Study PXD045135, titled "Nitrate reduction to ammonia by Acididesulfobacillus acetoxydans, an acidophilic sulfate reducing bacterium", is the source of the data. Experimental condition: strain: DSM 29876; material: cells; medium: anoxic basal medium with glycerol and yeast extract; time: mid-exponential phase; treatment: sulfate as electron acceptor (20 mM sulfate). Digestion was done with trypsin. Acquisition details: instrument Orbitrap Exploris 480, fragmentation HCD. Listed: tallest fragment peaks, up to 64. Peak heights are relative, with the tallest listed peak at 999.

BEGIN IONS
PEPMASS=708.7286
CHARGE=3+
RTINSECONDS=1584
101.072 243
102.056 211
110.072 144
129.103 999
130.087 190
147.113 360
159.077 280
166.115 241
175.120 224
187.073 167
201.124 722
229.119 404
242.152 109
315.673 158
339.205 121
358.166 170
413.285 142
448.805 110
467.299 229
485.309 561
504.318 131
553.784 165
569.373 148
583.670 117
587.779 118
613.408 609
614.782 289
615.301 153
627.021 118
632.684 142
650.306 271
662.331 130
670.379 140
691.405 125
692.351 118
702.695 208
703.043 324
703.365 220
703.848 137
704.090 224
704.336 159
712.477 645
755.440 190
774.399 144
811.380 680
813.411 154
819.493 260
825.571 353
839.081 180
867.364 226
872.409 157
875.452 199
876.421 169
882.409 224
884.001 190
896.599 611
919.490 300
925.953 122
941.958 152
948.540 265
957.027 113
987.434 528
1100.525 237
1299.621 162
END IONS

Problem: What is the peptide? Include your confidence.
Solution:
* DLEEKQEDLQALVKGPALK - 99%

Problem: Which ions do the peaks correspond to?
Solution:
101.072  immonium Q
102.056  immonium E
129.103  y1-H2O
130.087  y1-NH3
147.113  y1
201.124  a2
229.119  b2
242.152  int LQ
339.205  int GPAL
358.166  b3
413.285  y8^2+
448.805  y9^2+
485.309  y5
504.318  y10-NH3^2+
569.373  y11^2+
613.408  y6
614.782  b10^2+
615.301  b5
650.306  b11^2+
691.405  y13^2+
703.043  precursor-NH3^3+
712.477  y7
755.440  y14^2+
819.493  y15^2+
825.571  y8
872.409  b7
884.001  y16^2+
896.599  y9
948.540  y17^2+
987.434  b8
1100.525  b9
1299.621  b11

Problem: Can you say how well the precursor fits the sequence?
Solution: That is an error of +7.8 ppm, since the calculated m/z is 708.7231.

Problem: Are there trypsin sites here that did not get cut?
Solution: Uncut after K5 and K14; total 2.

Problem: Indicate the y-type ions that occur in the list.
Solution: y1, y5, y6, y7, y8, y9, y11, y13, y14, y15, y16 and y17.